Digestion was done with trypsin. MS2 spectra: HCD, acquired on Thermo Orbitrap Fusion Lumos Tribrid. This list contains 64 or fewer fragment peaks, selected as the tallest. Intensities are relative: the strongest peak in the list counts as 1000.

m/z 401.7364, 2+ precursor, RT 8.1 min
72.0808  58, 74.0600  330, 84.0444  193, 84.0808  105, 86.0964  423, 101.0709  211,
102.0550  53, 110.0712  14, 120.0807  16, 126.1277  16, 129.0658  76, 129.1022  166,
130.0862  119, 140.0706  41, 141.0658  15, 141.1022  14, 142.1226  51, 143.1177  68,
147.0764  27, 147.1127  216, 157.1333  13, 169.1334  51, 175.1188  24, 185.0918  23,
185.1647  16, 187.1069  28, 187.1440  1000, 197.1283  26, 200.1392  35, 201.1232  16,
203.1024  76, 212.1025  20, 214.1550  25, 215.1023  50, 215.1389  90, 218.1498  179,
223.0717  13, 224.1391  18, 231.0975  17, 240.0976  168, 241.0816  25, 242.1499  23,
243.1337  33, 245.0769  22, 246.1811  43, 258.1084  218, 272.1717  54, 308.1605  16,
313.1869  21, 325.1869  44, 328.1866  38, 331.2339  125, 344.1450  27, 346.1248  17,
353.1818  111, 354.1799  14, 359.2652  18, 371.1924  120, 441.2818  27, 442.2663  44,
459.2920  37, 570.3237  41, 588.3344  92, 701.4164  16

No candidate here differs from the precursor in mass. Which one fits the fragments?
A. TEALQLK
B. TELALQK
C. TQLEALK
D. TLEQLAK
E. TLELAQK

Candidate D, TLEQLAK. Counting the matched b and y ions gives 3 for A, 4 for B, 3 for C, 7 for D and 5 for E.

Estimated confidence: 95%
Marked peaks: a_2 187.1440; immonium L/I 86.0964; a_1 74.0600; int EQ 258.1084; y_1 147.1127; immonium Q 101.0709; immonium E-H2O 84.0444; y_2 218.1498; int EQ-H2O 240.0976; y_1-H2O 129.1022; y_3 331.2339; int LEQ 371.1924; y_1-NH3 130.0862; int LEQ-H2O 353.1818; immonium K-NH3 84.0808; y_5 588.3344; b_2 215.1389; immonium E 102.0550; y_4-NH3 442.2663; y_5-H2O 570.3237; y_4 459.2920; y_2-H2O 200.1392; int LE 243.1337; y_4-H2O 441.2818; b_2-H2O 197.1283; int QL-CO 214.1550; int QL 242.1499; int QLA 313.1869; y_6 701.4164; y_2-NH3 201.1232